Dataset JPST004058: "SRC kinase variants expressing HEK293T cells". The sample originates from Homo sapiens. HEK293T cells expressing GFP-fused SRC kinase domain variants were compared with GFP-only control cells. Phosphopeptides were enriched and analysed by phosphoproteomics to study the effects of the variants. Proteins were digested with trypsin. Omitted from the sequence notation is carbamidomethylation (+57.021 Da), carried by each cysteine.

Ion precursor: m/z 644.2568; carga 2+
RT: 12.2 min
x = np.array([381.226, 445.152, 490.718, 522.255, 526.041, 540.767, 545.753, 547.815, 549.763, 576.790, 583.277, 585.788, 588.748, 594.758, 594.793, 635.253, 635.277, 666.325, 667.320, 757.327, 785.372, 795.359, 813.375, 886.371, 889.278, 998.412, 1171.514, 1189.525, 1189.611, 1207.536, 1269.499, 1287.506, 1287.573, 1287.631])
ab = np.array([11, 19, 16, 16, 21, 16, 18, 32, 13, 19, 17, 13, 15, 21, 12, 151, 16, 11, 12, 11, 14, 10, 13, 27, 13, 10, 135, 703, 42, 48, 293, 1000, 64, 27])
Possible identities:
#1 ERICS[Phospho]EEER (high, 90%)
Chemical formula: C46H79N16O23PS
Theoretical neutral mass: 1286.4962 Da
Precursor mass error: +2.2 ppm
Intensity explained: 42%
Backbone bonds with an ion: 1 of 8
Precursor neutral mass: 1286.499 Da
Fragment matches: p 1287.506; p-18^2 635.253; b7-98 886.371; y6 889.278; b6-98 757.327; b3-18 381.226